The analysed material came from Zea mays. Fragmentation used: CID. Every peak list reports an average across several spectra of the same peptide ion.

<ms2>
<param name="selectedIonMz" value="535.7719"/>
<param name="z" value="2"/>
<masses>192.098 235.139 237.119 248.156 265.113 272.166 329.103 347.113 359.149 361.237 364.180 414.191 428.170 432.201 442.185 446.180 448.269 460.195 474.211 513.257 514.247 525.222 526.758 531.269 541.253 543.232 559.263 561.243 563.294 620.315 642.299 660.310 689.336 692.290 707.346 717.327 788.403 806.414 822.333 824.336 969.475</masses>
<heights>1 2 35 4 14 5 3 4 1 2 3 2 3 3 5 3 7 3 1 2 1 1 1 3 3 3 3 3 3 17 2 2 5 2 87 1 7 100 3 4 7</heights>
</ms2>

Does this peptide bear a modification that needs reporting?
None.

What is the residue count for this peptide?
Number of residues: 10.

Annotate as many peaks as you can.
m/z 806.414: y8
m/z 707.346: y7
m/z 237.119: a2
m/z 620.315: y6
m/z 265.113: b2
m/z 448.269: y4
m/z 969.475: y9
m/z 788.403: y8-H2O
m/z 689.336: y7-H2O
m/z 248.156: y2
m/z 347.113: int SGDS
m/z 563.294: y5
m/z 364.180: b3
m/z 361.237: y3
m/z 359.149: int VSGD
m/z 526.758: precursor-H2O++

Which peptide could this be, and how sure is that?
TYVSGDSITK (very strong)

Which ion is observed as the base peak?
The annotation at m/z 806.414 is y8, which stands for the last 8 residues (VSGDSITK), charge 1+.

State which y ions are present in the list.
y2, y3, y4, y5, y6, y7, y8 and y9.

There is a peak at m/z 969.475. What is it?
Assignment for m/z 969.475: y9, i.e. the last 9 residues (YVSGDSITK), charge 1+.

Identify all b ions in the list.
b2 and b3.